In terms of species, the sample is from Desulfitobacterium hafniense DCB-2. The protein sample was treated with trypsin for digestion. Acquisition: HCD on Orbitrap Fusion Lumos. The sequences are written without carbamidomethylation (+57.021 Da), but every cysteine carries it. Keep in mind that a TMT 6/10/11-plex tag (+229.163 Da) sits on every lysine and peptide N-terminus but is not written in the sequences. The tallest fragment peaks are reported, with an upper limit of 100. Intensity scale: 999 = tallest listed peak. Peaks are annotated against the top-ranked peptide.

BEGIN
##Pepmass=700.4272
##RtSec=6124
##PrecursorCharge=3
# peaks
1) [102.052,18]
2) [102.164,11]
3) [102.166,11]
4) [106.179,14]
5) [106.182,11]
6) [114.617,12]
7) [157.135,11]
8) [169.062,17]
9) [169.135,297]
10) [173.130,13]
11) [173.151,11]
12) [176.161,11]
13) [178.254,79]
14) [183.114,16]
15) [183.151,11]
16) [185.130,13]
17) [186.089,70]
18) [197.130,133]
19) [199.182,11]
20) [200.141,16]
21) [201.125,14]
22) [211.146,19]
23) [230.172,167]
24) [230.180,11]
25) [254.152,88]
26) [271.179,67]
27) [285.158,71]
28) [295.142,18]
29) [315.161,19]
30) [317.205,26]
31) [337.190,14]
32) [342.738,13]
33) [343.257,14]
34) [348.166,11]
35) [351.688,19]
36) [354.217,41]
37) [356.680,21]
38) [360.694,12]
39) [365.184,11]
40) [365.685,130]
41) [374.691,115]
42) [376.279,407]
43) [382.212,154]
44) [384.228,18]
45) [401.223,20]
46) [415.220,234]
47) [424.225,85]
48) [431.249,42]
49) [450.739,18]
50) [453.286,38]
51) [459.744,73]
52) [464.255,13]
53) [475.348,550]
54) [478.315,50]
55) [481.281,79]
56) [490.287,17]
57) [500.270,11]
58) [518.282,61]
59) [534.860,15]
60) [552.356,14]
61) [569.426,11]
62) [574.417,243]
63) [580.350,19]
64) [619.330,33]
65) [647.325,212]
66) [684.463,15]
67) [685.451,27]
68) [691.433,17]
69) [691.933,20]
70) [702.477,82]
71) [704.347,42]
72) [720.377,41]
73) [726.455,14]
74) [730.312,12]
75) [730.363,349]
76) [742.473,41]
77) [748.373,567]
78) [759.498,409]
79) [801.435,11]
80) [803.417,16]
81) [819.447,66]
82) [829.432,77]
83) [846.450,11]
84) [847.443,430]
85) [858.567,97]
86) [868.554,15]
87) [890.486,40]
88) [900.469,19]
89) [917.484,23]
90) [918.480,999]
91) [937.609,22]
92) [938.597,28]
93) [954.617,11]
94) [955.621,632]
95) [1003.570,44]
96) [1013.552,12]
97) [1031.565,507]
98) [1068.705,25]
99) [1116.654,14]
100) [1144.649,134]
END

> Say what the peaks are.
376.279 is y1 +K, 475.348 is y2 +V, 574.417 is y3 +V, 702.477 is y4 +Q, 759.498 is y5 +G, 858.567 is y6 +V, 955.621 is y7 +P, 478.315 is y7²⁺, 1068.705 is y8 +L, 534.860 is y8²⁺, 317.205 is b1 +S, 431.249 is b2 +N, 518.282 is b3 +S, 647.325 is b4 +E, 748.373 is b5 +T, 847.443 is b6 +V, 918.480 is b7 +A, 1031.565 is b8 +L, 1144.649 is b9 +L, 684.463 is y4-H2O, 685.451 is y4-NH3, 742.473 is y5-NH3, 938.597 is y7-NH3, 500.270 is b3-H2O, 730.363 is b5-H2O, 829.432 is b6-H2O, 900.469 is b7-H2O, 1013.552 is b8-H2O, 490.287 is a3, 619.330 is a4, 720.377 is a5, 819.447 is a6, 890.486 is a7, 1003.570 is a8, 1116.654 is a9, 157.135 is int AL-CO, 169.135 is int PV-CO, 173.130 is int TV-CO, 183.114 is int TV-H2O, 183.151 is int LP-CO, 185.130 is int AL, 186.089 is int GQ, 197.130 is int PV, 201.125 is int TV, 211.146 is int LP, 254.152 is int PVG, 285.158 is int VGQ, 382.212 is int PVGQ, 384.228 is int VGQV, 481.281 is int PVGQV, 580.350 is int PVGQVV, 230.172 is intact tag

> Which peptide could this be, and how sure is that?
SNSETVALLPVGQVVK - confident, 99%

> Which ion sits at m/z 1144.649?
m/z 1144.649 is b9: the first 9 residues (SNSETVALL), charge 1+.

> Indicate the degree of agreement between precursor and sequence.
We calculate m/z 700.4207, so the error is +9.2 ppm.

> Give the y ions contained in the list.
y1, y2, y3, y4, y5, y6, y7 and y8.